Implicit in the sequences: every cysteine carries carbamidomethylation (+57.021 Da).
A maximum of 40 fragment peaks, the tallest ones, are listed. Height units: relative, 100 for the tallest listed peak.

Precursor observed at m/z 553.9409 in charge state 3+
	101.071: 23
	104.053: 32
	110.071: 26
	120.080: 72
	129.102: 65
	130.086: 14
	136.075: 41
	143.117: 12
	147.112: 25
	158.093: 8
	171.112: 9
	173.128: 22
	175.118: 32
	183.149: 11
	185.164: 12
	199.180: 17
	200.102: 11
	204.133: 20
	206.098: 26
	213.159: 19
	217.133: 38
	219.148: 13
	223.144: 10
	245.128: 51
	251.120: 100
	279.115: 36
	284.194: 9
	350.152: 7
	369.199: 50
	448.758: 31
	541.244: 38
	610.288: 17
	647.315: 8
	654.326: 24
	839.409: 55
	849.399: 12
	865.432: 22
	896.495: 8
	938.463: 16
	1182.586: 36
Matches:
#1 MFAQPFVGQLGDGHR (confidence 99%)
Modified residues: none
Monoisotopic mass: 1658.7987 Da
Precursor error: +1.3 ppm
Bond coverage: 9 of 14
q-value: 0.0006
Observed mass: 1658.801 Da
Order not shown by the fragments: M1-F2, P5-F6, G8-Q9, G11-D12, G13-H14
Fragment ions: immonium Q 101.071 | immonium M 104.053 | immonium H 110.071 | immonium F 120.080 | int(LG-CO) 143.117 | y1-NH3 158.093 | int(LG) 171.112 | y1 175.118 | int(AQ) 200.102 | int(PF-CO) 217.133 | int(PF) 245.128 | a2 251.120 | b2 279.115 | b3 350.152 | y3 369.199 | y5 541.244 | y12-NH3++ 647.315 | y6 654.326 | y8 839.409 | y9 938.463 | y11 1182.586

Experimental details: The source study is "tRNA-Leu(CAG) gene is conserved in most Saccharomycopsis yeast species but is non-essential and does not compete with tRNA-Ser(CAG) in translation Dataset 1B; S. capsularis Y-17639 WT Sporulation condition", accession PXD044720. This sample is of Saccharomycopsis capsularis origin. Conditions of this sample: strain: Y-17639; genotype: wild type; material: cells; medium: YM agar; time: 24 days; condition: sporulation. Protein digestion was performed with trypsin. The instrument was Q Exactive. Where isotope peaks gave a fragment's charge, it was converted to its singly charged m/z.